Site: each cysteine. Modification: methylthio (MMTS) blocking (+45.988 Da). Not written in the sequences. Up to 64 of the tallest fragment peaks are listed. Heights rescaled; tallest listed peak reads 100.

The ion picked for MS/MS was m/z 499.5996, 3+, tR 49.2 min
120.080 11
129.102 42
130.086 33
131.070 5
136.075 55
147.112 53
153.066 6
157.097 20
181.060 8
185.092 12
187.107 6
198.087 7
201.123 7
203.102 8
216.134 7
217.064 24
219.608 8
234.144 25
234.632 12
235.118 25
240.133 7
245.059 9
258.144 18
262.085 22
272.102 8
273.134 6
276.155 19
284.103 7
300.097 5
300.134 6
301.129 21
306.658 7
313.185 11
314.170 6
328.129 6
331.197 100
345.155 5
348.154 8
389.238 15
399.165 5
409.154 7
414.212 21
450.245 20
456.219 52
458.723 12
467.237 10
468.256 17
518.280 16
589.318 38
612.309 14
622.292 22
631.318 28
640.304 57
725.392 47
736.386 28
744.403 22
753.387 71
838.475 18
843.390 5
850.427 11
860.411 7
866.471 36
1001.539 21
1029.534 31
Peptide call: (pyro)-QSTRPSLLYHPSK
Posterior probability: 0.99
Modified residues: cyclisation to pyroglutamate on the N-terminus; Chemical formula: C67H105N19O20; Matched intensity: 73%; Order taken from the database: Q1-R4, P5-S6
Annotation: 129.102 [y1-H2O], 130.086 [y1-NH3], 136.075 [imm. Y], 147.112 [y1], 157.097 [y3-H2O++], 181.060 [b2-H2O], 185.092 [internal PS], 201.123 [internal SL], 216.134 [y2-H2O], 219.608 [b4-H2O++], 234.144 [y2], 234.632 [y4++], 235.118 [internal HP], 273.134 [internal YH-CO], 301.129 [internal YH], 313.185 [y3-H2O], 314.170 [y3-NH3], 331.197 [y3], 414.212 [internal LYH], 450.245 [y4-H2O], 456.219 [b4], 468.256 [y4], 612.309 [a6], 622.292 [b6-H2O], 631.318 [y5], 640.304 [b6], 725.392 [a7], 744.403 [y6], 753.387 [b7], 838.475 [a8], 866.471 [b8], 1001.539 [a9], 1029.534 [b9]
Further peaks fit a co-eluting peptide: M(ox)NFAEIEK, 2+, precursor 499.24. Ions: 262.085 [b2], 276.155 [y2], 389.238 [y3], 409.154 [b3], 518.280 [y4], 589.318 [y5], 736.386 [y6], 850.427 [y7]

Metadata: Biological source: Marchantia polymorpha. Digestion enzyme: trypsin. MS instrument: Orbitrap Exploris 480 | fragmentation: HCD.